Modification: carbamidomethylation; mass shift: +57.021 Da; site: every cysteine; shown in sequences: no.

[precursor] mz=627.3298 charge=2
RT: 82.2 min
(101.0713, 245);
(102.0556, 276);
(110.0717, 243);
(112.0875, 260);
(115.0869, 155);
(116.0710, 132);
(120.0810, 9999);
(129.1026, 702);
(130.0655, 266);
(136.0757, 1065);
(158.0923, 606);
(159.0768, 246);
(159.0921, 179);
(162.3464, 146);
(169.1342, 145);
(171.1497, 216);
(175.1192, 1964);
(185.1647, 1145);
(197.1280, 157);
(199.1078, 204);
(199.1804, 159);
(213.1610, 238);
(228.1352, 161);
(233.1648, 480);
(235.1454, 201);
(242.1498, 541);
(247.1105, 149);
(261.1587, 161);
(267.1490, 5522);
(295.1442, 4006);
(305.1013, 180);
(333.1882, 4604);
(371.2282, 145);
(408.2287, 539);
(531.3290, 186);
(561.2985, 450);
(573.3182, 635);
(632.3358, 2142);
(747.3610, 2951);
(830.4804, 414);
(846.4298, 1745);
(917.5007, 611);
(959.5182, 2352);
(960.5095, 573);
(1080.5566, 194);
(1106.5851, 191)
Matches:
- FFLVDALDGTR | near certain, 99%
PTMs: none
Chemical formula: C58H88N14O17
Calculated monoisotopic mass: 1252.6452 Da
Error: -0.1 ppm
Matched intensity: 83%
Bond coverage: 8 of 10
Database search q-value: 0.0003
Precursor neutral mass: 1252.645 Da
Explained peaks: y1 = 175.1192, y3 = 333.1882, y5 = 561.2985, y6 = 632.3358, y7 = 747.3610, y8 = 846.4298, y9 = 959.5182, y10 = 1106.5851, b2 = 295.1442, b3 = 408.2287, y1-NH3 = 158.0923, a2 = 267.1490, int. GT = 159.0768, int. LV-CO = 185.1647, int. LV = 213.1610, int. FL-CO = 233.1648, int. FL = 261.1587, imm R-NH3 = 112.0875, imm F = 120.0810

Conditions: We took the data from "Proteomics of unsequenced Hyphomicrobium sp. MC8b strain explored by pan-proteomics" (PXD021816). The sample was taken from Hyphomicrobium sp. MC8b. Conditions of this sample: strain: MC8b; material: cells; medium: mineral minimal medium; time: exponential phase; genome: PRJEB40967. Digestion protease: trypsin. The experiment used Q Exactive HF as its mass spectrometer.